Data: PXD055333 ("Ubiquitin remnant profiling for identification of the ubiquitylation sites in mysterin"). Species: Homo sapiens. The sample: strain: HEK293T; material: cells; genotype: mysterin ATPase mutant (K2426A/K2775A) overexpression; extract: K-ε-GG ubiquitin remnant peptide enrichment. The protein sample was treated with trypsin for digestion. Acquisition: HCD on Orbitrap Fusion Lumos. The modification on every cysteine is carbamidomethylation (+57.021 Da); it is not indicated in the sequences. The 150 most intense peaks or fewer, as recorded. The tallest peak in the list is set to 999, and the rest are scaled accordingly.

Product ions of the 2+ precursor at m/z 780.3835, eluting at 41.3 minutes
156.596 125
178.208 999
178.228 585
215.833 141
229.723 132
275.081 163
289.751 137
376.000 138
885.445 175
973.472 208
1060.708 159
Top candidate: NCTIVSPDAGGAK(gg)R, 0.60
Precursor neutral mass: 1558.752 Da
Ion assignments: 885.445 y8; 275.081 b2